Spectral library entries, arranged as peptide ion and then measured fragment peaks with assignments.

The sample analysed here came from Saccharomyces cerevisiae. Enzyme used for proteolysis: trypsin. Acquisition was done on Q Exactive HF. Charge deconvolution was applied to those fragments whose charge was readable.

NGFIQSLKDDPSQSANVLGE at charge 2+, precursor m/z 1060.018
'148.061','42' y(1)+
'172.072','120' b(2)+
'185.165','40' int. VL-CO
'186.088','43' int. AN
'186.124','63' int. NV-CO
'205.081','91' y(2)+
'213.160','35' int. VL
'214.119','83' int. NV
'216.099','30' int. QS
'242.151','49' int. IQ
'273.118','97' int. SAN
'285.155','76' int. ANV
'291.145','88' a(3)+
'295.141','33' int. PSQ-H2O
'302.113','46' b(3)-NH3+
'313.150','46' int. PSQ
'318.166','94' y(3)+
'319.140','1000' b(3)+
'327.203','48' int. NVL
'344.193','45'
'372.187','108' int. SANV
'415.197','32' b(4)-NH3+
'417.233','39' y(4)+
'432.223','189' b(4)+
'483.219','65'
'501.244','62'
'531.281','39' y(5)+
'543.259','37' b(5)-NH3+
'560.281','76' b(5)+
'568.238','37'
'585.263','83' int. PSQSAN
'630.291','36' b(6)-NH3+
'647.314','54' b(6)+
'667.302','32'
'671.303','45'
'684.332','143'
'742.386','48' b(7)-H2O+
'743.374','52' b(7)-NH3+
'760.399','61' b(7)+
'800.404','31'
'811.359','32'
'871.417','59'
'927.459','41'
'943.414','63'
'999.478','30'
'1001.493','88' y(10)+
'1003.522','43' b(9)+
'1042.478','79'
'1101.524','74' b(10)-NH3+
'1118.546','394' b(10)+
'1143.525','64'
'1155.566','47'
'1242.600','95'
'1254.552','52'
'1271.587','57'
'1302.625','75' b(12)+
'1359.645','48' y(13)+
'1384.669','55'
'1430.698','66' b(13)+
'1431.684','33'
'1483.738','42'
'1559.746','51' y(15)+
'1702.809','74' b(16)+
'1801.866','56' b(17)+
Confidence: 99%